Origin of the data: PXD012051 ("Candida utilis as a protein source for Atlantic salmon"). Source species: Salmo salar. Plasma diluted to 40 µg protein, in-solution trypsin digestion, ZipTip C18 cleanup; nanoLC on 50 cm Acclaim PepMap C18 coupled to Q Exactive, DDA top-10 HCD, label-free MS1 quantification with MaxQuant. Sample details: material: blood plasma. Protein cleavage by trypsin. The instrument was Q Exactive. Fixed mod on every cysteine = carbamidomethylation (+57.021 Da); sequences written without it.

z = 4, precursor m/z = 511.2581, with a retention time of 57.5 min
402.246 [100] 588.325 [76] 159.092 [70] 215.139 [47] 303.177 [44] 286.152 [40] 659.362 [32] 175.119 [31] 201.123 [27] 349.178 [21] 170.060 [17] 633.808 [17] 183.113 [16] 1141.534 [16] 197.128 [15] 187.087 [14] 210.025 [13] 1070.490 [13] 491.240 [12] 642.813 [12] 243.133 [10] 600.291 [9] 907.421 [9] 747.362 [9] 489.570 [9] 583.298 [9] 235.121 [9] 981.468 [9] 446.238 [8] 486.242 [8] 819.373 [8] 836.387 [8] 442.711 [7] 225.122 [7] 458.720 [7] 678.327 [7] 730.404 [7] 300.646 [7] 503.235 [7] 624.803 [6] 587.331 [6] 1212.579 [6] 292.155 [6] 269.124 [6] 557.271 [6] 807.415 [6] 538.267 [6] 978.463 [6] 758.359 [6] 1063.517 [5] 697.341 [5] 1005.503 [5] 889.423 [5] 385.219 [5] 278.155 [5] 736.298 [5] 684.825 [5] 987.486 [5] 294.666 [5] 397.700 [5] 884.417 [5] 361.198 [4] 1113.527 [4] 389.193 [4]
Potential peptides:
* ELAYRKEDGSYAAWVQR 99%
Calculated mass: 2041.0017 Da | Precursor mass error: +0.8 ppm | Share of listed intensity explained: 53% | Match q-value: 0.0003 | Neutral mass: 2041.003 Da | Order not fixed by the main ion series: E1-L2, A3-D8, G9-Y11
Fragment annotation:
402.25	y3
588.33	y4
159.09	imm W
215.14	a2
303.18	y2
286.15	y2-NH3
659.36	y5
175.12	y1
243.13	b2
225.12	b2-H2O
730.40	y6
1005.50	b8
385.22	y3-NH3
987.49	b8-H2O
294.67	y4 2+